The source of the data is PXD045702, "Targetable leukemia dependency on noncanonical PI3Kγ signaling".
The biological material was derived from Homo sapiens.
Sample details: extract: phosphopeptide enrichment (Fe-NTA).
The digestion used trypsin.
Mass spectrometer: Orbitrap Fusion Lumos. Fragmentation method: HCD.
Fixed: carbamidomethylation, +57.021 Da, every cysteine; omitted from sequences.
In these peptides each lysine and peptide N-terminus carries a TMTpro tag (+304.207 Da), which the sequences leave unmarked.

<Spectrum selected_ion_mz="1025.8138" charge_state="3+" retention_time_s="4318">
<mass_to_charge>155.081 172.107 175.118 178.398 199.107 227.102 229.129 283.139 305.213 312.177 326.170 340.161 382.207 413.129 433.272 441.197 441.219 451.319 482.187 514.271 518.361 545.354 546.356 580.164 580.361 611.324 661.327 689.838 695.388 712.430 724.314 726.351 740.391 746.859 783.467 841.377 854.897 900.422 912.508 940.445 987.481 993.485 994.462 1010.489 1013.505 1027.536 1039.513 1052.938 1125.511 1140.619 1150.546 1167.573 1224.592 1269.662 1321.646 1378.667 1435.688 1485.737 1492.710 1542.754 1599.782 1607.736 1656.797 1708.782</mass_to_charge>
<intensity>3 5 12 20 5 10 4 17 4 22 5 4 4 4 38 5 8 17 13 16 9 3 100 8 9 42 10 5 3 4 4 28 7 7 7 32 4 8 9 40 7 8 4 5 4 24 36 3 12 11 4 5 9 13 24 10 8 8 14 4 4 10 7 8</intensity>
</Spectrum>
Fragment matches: 175.12 is y1 | 312.18 is y2 | 441.22 is y3 | 611.32 is y5 | 726.35 is y6 | 841.38 is y7 | 940.45 is y8 | 1039.51 is y9 | 1167.57 is y10 | 1224.59 is y11 | 1321.65 is y12 | 661.33 is y12++ | 1378.67 is y13 | 689.84 is y13++ | 1435.69 is y14 | 1492.71 is y15 | 746.86 is y15++ | 1607.74 is y16 | 1708.78 is y17 | 854.90 is y17++ | 433.27 is b1 | 546.36 is b2 | 1010.49 is b6 | 1125.51 is b7 | 1150.55 is y10-NH3 | 712.43 is b4-H3PO4 | 783.47 is b5-H3PO4 | 912.51 is b6-H3PO4 | 1027.54 is b7-H3PO4 | 1140.62 is b8-H3PO4 | 1269.66 is b9-H3PO4 | 1485.74 is b11-H3PO4 | 1542.75 is b12-H3PO4 | 1599.78 is b13-H3PO4 | 1656.80 is b14-H3PO4 | 518.36 is a2 | 155.08 is internal GP | 283.14 is internal PGQ | 340.16 is internal GPGQ | 382.21 is internal PGQV | 580.16 is internal PS[+79.9663]AED | 305.21 is cleaved tag
Ranking:
* QIPS[+79.9663]AEDLETDGGGPGQVVDDGLEHR (confidence 0.99)
Mods: phosphorylation on S4; Monoisotopic mass: 3074.4155 Da; Intensity explained: 79%; Bonds covered: 20 of 25; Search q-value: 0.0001; Protein: Histone deacetylase 7 (HDAC7, Q8WUI4)